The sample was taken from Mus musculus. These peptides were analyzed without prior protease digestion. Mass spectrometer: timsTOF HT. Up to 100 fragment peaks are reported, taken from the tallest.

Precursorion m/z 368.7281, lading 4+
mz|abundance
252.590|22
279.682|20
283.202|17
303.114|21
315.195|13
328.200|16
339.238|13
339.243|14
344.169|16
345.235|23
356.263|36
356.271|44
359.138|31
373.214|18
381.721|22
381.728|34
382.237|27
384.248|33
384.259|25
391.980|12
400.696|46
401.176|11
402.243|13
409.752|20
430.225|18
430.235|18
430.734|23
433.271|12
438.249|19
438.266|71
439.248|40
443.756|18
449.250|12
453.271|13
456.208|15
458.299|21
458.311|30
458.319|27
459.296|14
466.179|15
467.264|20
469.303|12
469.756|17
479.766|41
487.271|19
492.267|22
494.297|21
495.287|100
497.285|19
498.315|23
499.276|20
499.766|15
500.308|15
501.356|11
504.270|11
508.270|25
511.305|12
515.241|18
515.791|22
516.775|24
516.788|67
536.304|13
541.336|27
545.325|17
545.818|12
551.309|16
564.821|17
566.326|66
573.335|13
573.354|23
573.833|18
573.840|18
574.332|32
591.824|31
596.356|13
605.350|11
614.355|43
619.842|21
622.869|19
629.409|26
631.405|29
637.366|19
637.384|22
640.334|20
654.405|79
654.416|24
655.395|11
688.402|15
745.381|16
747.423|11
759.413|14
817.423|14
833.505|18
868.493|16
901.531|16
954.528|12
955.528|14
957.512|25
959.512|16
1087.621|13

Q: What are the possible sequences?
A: VKVGVNGFGRIGRL - 99%

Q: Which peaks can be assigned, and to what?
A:
- y3-NH3, 328.200
- b4, 384.259
- y7²⁺, 409.752
- y8²⁺, 438.266
- y4, 458.311
- y9²⁺, 495.287
- b10-NH3²⁺, 499.276
- y10-NH3²⁺, 536.304
- y11-NH3²⁺, 564.821
- y11²⁺, 573.335
- y11²⁺ isotope, 573.833
- y11²⁺ isotope, 573.840
- y12-NH3²⁺, 614.355
- y12²⁺, 622.869
- b7-NH3, 637.366
- b7, 654.405

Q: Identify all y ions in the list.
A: y4, y7, y8, y9, y11 and y12.

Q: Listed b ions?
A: b4 and b7.